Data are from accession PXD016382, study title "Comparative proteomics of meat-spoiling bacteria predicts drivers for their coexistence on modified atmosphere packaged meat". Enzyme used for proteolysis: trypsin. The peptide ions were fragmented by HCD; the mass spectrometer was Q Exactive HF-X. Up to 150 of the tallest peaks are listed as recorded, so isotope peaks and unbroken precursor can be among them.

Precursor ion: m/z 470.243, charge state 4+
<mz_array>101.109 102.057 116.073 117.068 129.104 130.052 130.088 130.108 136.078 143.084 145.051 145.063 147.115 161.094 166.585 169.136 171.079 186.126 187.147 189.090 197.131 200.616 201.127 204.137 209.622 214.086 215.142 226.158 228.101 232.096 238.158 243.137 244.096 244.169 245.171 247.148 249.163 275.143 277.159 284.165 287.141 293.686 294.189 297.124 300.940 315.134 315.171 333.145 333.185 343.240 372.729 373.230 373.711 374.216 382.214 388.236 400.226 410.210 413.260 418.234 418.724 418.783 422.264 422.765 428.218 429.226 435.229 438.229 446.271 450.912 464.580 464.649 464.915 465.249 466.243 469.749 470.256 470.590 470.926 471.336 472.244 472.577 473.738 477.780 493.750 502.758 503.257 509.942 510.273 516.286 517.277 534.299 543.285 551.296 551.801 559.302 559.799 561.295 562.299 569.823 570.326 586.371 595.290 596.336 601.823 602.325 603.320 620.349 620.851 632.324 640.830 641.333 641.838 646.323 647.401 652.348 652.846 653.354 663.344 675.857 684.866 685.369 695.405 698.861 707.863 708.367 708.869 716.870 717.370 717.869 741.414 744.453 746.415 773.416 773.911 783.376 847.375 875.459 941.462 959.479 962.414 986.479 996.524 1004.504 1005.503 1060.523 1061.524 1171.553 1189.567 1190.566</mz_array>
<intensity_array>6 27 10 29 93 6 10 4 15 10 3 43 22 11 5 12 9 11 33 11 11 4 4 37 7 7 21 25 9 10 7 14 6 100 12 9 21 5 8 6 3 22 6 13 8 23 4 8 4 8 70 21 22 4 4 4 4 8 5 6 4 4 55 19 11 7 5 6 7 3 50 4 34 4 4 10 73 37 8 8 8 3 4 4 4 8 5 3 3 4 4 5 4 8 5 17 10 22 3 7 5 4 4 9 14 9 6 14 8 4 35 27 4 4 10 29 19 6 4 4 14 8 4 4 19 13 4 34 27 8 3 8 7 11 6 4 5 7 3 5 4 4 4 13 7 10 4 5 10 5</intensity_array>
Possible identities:
* SGSTIETTM[+15.9949]RPDDKVPK (firm, 99%)
Molecular formula: C77H132N22O30S
Calculated monoisotopic mass: 1876.9200 Da
Backbone bonds with an ion: 12 of 16
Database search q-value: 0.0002
Protein match: Elongation factor P (efp, A0A1D2LCJ3)
Position in protein: 46-62
Precursor neutral mass: 1876.943 Da
Order not shown by the fragments: S1-G2, R10-D12, D13-K14
Fragment ions: 101.109 (immonium K), 102.057 (immonium E), 117.068 (a2), 129.104 (y1-H2O), 130.088 (y1-NH3), 130.108 (y1-H2O 13C), 145.063 (b2), 147.115 (y1), 214.086 (b3-H2O), 226.158 (y2-H2O), 232.096 (b3), 244.169 (y2), 245.171 (y2 13C), 293.686 (y5^2), 294.189 (y5^2 13C), 315.134 (b4-H2O), 333.145 (b4), 343.240 (y3), 428.218 (b5-H2O), 435.229 (y11^3), 477.780 (y8^2), 551.296 (y9^2), 551.801 (y9^2 13C), 569.823 (y10-CH4SO^2), 570.326 (y10-CH4SO^2 13C), 601.823 (y10^2), 602.325 (y10^2 13C), 620.349 (y11-CH4SO^2), 620.851 (y11-CH4SO^2 13C), 652.348 (y11^2), 652.846 (y11^2 13C), 684.866 (y12-CH4SO^2), 685.369 (y12-CH4SO^2 13C), 707.863 (y12-H2O^2), 708.367 (y12-H2O^2 13C), 708.869 (y12-H2O^2 13C2), 716.870 (y12^2), 717.370 (y12^2 13C), 717.869 (y12^2 13C2), 741.414 (y13-CH4SO^2), 773.416 (y13^2), 773.911 (y13^2 13C)
Probable second peptide in the scan: KYIEEGKDLEGK [z=3] - 204.137 (y2), 333.185 (y3), 446.271 (y4), 534.299 (b4), 561.295 (y5), 663.344 (b5), 746.415 (y7), 875.459 (y8), 1004.504 (y9)